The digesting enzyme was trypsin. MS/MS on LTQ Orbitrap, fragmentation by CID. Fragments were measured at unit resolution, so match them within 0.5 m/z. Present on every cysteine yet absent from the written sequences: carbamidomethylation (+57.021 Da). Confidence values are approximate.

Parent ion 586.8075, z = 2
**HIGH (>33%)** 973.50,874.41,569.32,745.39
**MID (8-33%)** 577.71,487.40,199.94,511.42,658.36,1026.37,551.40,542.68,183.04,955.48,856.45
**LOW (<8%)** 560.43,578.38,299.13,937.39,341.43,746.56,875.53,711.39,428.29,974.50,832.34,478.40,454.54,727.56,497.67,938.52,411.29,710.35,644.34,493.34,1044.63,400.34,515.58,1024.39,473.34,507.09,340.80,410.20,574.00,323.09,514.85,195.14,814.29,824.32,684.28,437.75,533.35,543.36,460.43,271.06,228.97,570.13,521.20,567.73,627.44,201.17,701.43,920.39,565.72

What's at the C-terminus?
Lysine, symbol K.

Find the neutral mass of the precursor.
Take the m/z, subtract 1.00728, multiply what remains by 2, and you get 1171.600 Da.

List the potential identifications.
AQVESFGLGHK
Confidence: secure, 99%

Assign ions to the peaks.
511.42 y5+, 658.36 y6+, 745.39 y7+, 874.41 y8+, 437.75 y8++, 973.50 y9+, 487.40 y9++, 551.40 y10++, 199.94 b2+, 299.13 b3+, 428.29 b4+, 832.34 b8+, 1026.37 b10+, 323.09 y3-H2O+, 856.45 y8-H2O+, 955.48 y9-H2O+, 183.04 b2-NH3+, 410.20 b4-H2O+, 411.29 b4-NH3+, 644.34 b6-H2O+, 814.29 b8-H2O+, 271.06 a3+, 400.34 a4+, 577.71 parent-H2O++, 746.56 y7+ iso1, 875.53 y8+ iso1, 974.50 y9+ iso1

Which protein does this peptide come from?
Pyruvate carboxylase (FXB42_08135, A0A5D0WNG0, Acetobacterium wieringae), residues 850 to 860; number of other genes with the same peptide: 2.

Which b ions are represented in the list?
b2, b3, b4, b8 and b10.

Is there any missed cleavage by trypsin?
Zero missed sites.

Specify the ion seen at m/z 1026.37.
That's b10+ at m/z 1026.37, in other words the first 10 residues (AQVESFGLGH), charge 1+.